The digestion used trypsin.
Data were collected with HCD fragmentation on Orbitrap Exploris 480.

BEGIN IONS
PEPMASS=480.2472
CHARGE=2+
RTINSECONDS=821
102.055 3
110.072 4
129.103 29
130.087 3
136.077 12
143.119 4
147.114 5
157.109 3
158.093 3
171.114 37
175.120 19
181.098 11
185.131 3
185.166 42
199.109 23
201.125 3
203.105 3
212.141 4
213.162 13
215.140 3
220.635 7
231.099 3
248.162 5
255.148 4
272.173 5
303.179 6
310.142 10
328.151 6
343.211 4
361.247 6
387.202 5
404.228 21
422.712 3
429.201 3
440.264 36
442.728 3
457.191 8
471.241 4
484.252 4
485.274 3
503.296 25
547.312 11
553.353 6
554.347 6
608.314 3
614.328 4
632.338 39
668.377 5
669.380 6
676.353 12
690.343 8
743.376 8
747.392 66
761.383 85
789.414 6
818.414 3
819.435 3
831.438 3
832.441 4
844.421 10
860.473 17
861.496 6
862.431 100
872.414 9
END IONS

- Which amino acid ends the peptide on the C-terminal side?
  Arginine, written R.

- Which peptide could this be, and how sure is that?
  PTEEVTGAR, 0.99

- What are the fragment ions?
  102.055: imm(E), 157.109: y1-H2O, 158.093: y1-NH3, 171.114: a2, 175.120: y1, 181.098: b2-H2O, 199.109: b2, 201.125: int VT, 203.105: int TE-CO, 231.099: int TE, 303.179: y3, 310.142: b3-H2O, 328.151: b3, 387.202: y4-NH3, 404.228: y4, 422.712: y8-H2O^2, 429.201: a4, 457.191: b4, 471.241: prec-H2O^2, 503.296: y5, 614.328: y6-H2O, 632.338: y6, 743.376: y7-H2O, 761.383: y7, 844.421: y8-H2O, 862.431: y8

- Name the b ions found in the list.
  b2, b3 and b4.

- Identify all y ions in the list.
  y1, y3, y4, y5, y6, y7 and y8.

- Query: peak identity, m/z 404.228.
  The ion y4 accounts for m/z 404.228: the last 4 residues (TGAR), charge 1+.